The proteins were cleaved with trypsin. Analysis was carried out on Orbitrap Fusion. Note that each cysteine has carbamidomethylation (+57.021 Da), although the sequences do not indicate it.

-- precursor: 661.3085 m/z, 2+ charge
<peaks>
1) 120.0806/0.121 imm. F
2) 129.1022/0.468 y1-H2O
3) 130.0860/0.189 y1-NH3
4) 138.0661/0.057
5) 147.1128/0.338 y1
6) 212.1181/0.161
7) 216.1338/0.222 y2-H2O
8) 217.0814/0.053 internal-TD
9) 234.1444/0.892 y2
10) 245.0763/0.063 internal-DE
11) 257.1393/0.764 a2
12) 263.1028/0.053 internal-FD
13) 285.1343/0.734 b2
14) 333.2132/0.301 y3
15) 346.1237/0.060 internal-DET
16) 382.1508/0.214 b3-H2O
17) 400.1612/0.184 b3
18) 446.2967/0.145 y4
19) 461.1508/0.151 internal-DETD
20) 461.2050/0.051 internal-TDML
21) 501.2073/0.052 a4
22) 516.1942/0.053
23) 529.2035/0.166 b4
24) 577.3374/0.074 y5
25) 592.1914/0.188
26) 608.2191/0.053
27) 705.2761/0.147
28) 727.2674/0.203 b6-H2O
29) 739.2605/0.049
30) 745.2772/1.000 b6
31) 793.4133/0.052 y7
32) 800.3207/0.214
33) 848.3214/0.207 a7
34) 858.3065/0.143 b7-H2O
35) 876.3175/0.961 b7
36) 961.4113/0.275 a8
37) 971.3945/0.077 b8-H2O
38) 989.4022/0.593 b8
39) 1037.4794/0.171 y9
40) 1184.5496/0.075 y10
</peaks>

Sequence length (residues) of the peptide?
11 residues in total.

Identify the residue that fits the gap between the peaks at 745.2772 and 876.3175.
Subtraction gives 131.0403, which matches the residue mass of methionine (M) (131.0405).

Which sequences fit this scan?
HFDETDMLVSK - almost certain

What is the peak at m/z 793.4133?
At m/z 793.4133: y7, corresponding to the last 7 residues (TDMLVSK), charge 1+.

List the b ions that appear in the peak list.
b2, b3, b4, b6, b7 and b8.